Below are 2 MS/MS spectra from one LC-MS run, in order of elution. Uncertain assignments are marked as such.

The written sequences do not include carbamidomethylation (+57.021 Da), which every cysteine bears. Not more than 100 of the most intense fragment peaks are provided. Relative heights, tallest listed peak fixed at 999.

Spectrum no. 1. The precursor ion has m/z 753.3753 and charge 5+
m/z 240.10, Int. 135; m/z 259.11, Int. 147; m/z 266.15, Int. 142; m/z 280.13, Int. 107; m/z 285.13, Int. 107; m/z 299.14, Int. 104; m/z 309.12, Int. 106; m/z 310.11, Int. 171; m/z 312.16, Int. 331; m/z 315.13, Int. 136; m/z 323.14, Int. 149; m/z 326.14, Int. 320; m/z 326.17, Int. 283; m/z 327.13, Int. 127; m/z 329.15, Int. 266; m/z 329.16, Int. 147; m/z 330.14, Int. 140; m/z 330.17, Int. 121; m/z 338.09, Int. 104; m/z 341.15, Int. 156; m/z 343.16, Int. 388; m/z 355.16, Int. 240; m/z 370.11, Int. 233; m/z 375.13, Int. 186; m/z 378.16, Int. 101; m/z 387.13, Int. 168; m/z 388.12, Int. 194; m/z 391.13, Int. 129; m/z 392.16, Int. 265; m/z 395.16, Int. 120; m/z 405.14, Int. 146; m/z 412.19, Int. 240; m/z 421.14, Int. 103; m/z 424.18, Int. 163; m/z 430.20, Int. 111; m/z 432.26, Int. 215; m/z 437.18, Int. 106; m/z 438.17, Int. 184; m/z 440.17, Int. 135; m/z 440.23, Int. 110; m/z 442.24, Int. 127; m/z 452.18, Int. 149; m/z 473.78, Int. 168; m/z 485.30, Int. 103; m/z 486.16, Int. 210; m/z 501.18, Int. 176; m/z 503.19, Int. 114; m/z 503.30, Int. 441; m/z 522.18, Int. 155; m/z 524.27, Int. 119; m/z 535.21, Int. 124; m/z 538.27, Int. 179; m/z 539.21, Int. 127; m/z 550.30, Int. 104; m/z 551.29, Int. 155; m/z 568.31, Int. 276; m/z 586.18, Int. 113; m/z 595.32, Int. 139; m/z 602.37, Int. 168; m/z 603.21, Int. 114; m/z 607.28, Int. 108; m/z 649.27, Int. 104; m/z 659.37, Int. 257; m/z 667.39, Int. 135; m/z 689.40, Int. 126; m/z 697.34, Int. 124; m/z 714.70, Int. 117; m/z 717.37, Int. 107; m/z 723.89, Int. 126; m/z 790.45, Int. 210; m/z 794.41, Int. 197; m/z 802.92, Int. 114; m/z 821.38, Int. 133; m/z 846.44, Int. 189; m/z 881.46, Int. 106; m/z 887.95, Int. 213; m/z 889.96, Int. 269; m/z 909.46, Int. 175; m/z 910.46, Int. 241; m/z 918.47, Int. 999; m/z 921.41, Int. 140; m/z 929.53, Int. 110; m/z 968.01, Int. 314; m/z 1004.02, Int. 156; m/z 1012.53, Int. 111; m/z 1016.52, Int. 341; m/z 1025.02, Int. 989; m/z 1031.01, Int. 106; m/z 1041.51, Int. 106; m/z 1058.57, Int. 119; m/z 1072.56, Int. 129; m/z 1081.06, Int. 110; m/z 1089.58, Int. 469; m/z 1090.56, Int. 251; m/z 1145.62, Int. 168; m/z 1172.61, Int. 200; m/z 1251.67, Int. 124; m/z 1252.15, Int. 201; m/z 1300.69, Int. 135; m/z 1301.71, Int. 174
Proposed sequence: NVESIAEQM(+15.99)ENPDLKNVGSSTGEKNERTSVAGTVR - 98%
Calculated monoisotopic mass: 3761.8126 Da
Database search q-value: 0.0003
Marked peaks: 312.16 int(ESI-H2O) | 323.14 int(ENP-H2O) | 326.14 b3-NH3 | 326.17 int(PDL) | 327.13 int(NPD) | 329.15 int(AEQ) | 330.17 int(ESI) | 341.15 int(ENP) | 343.16 b3 | 391.13 int(M(+15.99)EN) | 412.19 b4-H2O | 430.20 b4 | 432.26 y4 | 473.78 y9(2+) | 503.30 y5 | 568.31 int(PDLKN) | 595.32 y11(2+) | 602.37 y6 | 659.37 y12(2+) | 689.40 y7 | 723.89 y13(2+) | 790.45 y8 | 794.41 y15-NH3(2+) | 802.92 y15(2+) | 846.44 y16(2+) | 889.96 y17(2+) | 909.46 y18-H2O(2+) | 918.47 y18(2+) | 929.53 y9-NH3 | 968.01 y19(2+) | 1016.52 y20-NH3(2+) | 1025.02 y20(2+) | 1058.57 y10-NH3 | 1145.62 y22(2+) | 1172.61 y11-NH3 | 1251.67 y24(2+) | 1300.69 y12-NH3

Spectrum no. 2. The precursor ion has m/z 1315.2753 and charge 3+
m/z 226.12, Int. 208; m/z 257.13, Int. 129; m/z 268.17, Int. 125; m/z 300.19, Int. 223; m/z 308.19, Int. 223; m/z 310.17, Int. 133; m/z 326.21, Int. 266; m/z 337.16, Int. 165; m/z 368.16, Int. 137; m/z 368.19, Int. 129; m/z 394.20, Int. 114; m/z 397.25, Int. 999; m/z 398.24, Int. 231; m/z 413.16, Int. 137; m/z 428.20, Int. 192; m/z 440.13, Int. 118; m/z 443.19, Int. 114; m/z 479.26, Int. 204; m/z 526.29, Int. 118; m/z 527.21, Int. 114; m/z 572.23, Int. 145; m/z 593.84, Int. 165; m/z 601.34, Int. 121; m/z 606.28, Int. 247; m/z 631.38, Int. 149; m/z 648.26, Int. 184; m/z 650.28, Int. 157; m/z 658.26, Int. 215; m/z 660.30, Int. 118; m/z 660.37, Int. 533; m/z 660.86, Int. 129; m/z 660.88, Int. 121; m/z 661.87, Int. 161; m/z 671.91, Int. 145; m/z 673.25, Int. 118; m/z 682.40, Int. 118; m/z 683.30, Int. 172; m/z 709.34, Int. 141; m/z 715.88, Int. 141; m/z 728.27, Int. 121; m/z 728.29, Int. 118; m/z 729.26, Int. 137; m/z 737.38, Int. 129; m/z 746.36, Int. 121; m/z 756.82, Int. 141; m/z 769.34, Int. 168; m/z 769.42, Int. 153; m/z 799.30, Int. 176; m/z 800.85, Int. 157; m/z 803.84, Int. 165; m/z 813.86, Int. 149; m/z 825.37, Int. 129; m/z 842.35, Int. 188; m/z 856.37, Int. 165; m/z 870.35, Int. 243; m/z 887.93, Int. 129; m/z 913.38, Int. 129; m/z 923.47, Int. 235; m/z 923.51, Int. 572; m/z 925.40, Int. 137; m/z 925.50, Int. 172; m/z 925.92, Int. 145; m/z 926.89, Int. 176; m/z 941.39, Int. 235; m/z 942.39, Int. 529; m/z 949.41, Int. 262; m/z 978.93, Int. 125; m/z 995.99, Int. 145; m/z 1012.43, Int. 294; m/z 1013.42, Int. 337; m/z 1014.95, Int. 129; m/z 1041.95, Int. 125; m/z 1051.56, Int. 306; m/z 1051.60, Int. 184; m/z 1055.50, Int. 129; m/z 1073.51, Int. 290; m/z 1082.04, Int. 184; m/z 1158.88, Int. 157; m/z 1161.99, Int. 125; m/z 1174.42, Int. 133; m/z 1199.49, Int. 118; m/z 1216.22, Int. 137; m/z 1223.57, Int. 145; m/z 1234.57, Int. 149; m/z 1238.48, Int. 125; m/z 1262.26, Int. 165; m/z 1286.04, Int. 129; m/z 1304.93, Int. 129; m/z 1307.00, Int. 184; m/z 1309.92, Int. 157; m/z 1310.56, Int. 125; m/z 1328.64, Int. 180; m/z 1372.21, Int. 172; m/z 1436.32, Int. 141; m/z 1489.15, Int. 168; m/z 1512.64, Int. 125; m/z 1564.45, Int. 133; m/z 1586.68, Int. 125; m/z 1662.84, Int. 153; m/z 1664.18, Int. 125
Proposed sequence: unknown

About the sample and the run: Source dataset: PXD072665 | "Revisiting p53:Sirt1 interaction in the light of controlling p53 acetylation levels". Derived from Homo sapiens. The sample: material: recombinant Sirt1; treatment: DSBU cross-linking; extract: AspN and trypsin digest. Proteins were digested with trypsin.